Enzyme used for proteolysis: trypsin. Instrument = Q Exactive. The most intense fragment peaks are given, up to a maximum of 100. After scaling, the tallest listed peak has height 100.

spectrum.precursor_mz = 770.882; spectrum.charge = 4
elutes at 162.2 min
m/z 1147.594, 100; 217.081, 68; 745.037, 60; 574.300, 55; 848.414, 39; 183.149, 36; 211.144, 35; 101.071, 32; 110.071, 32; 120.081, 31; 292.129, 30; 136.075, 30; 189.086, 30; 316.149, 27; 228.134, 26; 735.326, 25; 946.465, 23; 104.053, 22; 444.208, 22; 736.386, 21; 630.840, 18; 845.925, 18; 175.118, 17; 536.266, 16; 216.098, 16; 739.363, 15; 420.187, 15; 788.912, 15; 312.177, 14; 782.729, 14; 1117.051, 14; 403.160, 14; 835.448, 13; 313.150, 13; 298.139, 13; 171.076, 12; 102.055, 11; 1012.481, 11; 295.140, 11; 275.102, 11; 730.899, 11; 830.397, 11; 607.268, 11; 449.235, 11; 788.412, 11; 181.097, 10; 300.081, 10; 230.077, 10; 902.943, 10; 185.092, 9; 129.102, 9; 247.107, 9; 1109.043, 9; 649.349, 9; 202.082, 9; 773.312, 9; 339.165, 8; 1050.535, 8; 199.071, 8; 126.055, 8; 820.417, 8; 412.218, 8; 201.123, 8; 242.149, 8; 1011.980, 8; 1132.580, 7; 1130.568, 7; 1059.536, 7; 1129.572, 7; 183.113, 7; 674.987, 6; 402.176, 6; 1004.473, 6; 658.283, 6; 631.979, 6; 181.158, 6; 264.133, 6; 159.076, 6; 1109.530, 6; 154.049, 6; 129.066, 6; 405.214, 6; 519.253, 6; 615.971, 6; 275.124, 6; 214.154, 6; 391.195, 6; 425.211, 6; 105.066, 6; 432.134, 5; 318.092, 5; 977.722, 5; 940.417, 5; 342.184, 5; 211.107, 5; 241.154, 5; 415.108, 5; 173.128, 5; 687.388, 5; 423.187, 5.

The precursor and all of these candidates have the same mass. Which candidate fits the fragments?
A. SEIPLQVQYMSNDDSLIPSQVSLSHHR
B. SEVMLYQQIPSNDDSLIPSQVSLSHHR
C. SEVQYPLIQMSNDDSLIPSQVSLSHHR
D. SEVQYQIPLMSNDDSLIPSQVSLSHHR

Option D: SEVQYQIPLMSNDDSLIPSQVSLSHHR.

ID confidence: 0.99
Matched peaks:
y10: 1147.594
b2: 217.081
y20³⁺: 745.037
y10²⁺: 574.300
b7: 848.414
int. IP-CO: 183.149
int. IP: 211.144
imm. Q: 101.071
imm. H: 110.071
int. QY: 292.129
imm. Y: 136.075
a2: 189.086
b3: 316.149
int. VQ: 228.134
b6: 735.326
y17²⁺: 946.465
imm. M: 104.053
b4: 444.208
y6: 736.386
y11²⁺: 630.840
y15²⁺: 845.925
y1: 175.118
y4: 536.266
int. SQ: 216.098
int. QYQ: 420.187
y14²⁺+i: 788.912
y2: 312.177
y21³⁺: 782.729
y20²⁺: 1117.051
y7: 835.448
int. PSQ: 313.150
b3-H2O: 298.139
imm. E: 102.055
y18²⁺+i: 1012.481
int. PSQ-H2O: 295.140
y13²⁺: 730.899
b7-H2O: 830.397
b5: 607.268
y3: 449.235
y14²⁺: 788.412
int. DDS-H2O: 300.081
int. ND: 230.077
y16²⁺: 902.943
int. PS: 185.092
y5: 649.349
int. SN: 202.082
y9: 1050.535
b2-H2O: 199.071
a7: 820.417
int. PSQV: 412.218
int. SL: 201.123
int. QI: 242.149
y18²⁺: 1011.980
y10-NH3: 1130.568
y10-H2O: 1129.572
int. SL-H2O: 183.113
y18³⁺: 674.987
int. PLMSND: 658.283
int. QY-CO: 264.133
int. YQI: 405.214
int. VQYQ: 519.253
int. HH: 275.124
int. QI-CO: 214.154
int. VQY: 391.195
int. SLSH: 425.211
int. SNDD: 432.134
int. DDS: 318.092
int. PLM: 342.184
int. SL-CO: 173.128
y12²⁺: 687.388